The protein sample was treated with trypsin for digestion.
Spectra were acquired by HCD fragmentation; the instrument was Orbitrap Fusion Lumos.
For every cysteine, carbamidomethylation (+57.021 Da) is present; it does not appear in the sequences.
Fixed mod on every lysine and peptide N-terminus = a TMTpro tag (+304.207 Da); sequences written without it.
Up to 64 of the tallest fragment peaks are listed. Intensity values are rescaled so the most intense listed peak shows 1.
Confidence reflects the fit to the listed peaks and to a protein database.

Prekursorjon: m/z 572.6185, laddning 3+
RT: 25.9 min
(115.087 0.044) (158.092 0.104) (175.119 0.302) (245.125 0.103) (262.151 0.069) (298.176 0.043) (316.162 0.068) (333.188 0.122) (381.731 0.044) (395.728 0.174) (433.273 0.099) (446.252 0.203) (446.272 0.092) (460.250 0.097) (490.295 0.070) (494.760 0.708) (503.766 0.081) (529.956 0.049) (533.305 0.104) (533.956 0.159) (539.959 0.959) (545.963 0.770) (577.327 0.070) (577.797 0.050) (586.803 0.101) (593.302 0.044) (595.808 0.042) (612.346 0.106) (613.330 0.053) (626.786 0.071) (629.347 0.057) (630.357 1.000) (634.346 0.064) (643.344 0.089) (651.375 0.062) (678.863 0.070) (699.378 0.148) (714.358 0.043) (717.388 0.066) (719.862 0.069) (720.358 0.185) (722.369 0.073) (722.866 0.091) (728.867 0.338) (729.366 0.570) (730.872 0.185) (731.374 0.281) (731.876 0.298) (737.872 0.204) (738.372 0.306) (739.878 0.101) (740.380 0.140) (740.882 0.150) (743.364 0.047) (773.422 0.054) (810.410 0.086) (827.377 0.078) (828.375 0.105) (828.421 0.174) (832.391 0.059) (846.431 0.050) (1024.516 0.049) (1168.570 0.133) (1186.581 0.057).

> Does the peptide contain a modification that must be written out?
Yes, the peptide has phosphorylation on S7.

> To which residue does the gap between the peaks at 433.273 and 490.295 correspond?
The residue matching the gap of 57.022 is glycine (G), residue mass 57.021.

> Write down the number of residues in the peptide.
It contains 13 residues.

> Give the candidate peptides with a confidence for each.
* QGSGRES(ph)PSLASR [0.99]

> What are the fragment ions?
175.119 y1+ +R | 262.151 y2+ +S | 333.188 y3+ +A | 446.272 y4+ +L | 533.305 y5+ +S | 630.357 y6+ +P | 433.273 b1+ +Q | 490.295 b2+ +G | 577.327 b3+ +S | 634.346 b4+ +G | 395.728 b5++ +R | 460.250 b6++ +E | 158.092 y1-NH3+ | 245.125 y2-NH3+ | 316.162 y3-NH3+ | 612.346 y6-H2O+ | 613.330 y6-NH3+ | 699.378 y7-H3PO4+ | 828.421 y8-H3PO4+ | 593.302 y12-H3PO4++ | 773.422 b5-NH3+ | 494.760 b7-H3PO4++ | 586.803 b9-H3PO4++ | 626.786 b9-H2O++ | 643.344 b10-H3PO4++ | 678.863 b11-H3PO4++ | 539.959 prec-H3PO4+++ | 298.176 internal PSL

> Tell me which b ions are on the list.
b1, b2, b3, b4, b5 and b6.